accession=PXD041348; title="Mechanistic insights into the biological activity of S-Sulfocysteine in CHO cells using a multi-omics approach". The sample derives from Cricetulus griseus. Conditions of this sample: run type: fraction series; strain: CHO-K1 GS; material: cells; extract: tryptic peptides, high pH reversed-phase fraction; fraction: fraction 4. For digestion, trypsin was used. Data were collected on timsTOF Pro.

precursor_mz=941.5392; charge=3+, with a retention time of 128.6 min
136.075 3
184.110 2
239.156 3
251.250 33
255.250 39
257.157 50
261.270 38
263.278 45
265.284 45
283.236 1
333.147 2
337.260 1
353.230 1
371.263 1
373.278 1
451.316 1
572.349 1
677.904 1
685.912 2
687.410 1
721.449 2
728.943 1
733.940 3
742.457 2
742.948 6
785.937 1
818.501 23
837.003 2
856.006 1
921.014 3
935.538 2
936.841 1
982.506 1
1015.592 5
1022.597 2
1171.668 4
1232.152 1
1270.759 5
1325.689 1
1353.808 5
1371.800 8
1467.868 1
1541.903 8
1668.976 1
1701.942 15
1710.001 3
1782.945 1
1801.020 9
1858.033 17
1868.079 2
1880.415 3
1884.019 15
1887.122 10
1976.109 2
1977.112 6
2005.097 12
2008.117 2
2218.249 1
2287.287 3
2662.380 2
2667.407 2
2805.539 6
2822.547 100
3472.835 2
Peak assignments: 136.075: imm Y, 451.316: y1, 721.449: y4, 733.940: b8-H2O++, 742.948: b8++, 818.501: y5, 921.014: b12-NH3++, 935.538: parent-H2O+++, 1015.592: b3, 1022.597: y7, 1270.759: b6, 1353.808: b7-H2O, 1371.800: b7, 1467.868: b8-NH3, 1541.903: b9, 1701.942: b10, 1801.020: b11, 1858.033: b12, 1977.112: a13, 2005.097: b13
Best match: (tmtpro)-YK(tmtpro)DGVVTIGC(cam)VGFPNVGK(tmtpro), 0.99
PTMs: a TMTpro tag on the N-terminus, a TMTpro tag on K2, carbamidomethylation on C10 and a TMTpro tag on K18
Chemical formula: C110[13C]21H211N25[15N]6O34S
Error: -0.9 ppm
Backbone bonds with an ion: 11 of 17